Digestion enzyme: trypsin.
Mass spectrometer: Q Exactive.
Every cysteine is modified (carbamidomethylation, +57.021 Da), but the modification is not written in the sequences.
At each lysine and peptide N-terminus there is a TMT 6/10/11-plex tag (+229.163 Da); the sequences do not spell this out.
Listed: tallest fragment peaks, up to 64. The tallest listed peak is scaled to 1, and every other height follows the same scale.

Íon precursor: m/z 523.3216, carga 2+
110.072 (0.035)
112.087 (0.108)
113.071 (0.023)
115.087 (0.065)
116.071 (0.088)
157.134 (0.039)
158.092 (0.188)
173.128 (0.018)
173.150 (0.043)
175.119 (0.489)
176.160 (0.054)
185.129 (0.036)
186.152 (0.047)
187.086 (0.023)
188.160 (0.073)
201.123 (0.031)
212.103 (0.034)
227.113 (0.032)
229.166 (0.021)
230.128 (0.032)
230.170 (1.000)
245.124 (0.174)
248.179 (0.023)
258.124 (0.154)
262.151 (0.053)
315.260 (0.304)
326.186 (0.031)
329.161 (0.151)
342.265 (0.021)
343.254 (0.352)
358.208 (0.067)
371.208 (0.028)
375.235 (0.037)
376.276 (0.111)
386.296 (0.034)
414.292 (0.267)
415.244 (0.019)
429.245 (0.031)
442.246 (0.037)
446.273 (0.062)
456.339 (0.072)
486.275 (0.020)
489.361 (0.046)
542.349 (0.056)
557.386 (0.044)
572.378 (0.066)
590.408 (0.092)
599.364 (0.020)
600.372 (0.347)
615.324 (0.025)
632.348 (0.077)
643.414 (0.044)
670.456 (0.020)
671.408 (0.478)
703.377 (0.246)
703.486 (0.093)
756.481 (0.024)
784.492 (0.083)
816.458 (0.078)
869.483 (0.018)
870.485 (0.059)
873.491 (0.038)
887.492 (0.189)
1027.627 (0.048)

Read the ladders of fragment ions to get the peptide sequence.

The neutral mass calculated from the precursor m/z 523.3216 and charge 2+ is 1044.629 Da.

y ladder as read from the C-terminus, with water plus a proton (19.018) as the base:
y1 175.119: +156.101 = R
y2 262.151: +87.032 = S
y3 375.235: +113.084 = L/I
y4 446.273: +71.038 = A
y5 632.348: +186.075 = W
From the last y ion to the whole peptide (MH+): 413.29 = a gap, perhaps A + L/I, after taking off the terminal +229.16

b series, read from the N-terminus, starting from a proton (1.007):
b1 343.254: +342.247 = L/I with the terminal +229.16
b2 414.292: +71.038 = A
b3 600.372: +186.080 = W
b4 671.408: +71.036 = A
b5 784.492: +113.084 = L/I
The last b ion falls 243.13 short of MH+ minus water, which corresponds to a gap, perhaps R + S

The peptide assignment is IAWALSR, for which the calculated mass is 1044.628 Da. Telling L from I takes more than these masses.

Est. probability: 99%
Assigned peaks:
175.119: y1
262.151: y2
375.235: y3
446.273: y4
632.348: y5
343.254: b1
414.292: b2
600.372: b3
671.408: b4
784.492: b5
158.092: y1-NH3
245.124: y2-NH3
358.208: y3-NH3
429.245: y4-NH3
615.324: y5-NH3
315.260: a1
386.296: a2
572.378: a3
643.414: a4
157.134: int(AL-CO)
173.128: int(LS-CO)
185.129: int(AL)
201.123: int(LS)
230.128: int(AW-CO)
258.124: int(AW)
329.161: int(AWA)
371.208: int(WAL)
442.246: int(AWAL)
112.087: imm R-NH3
230.170: intact tag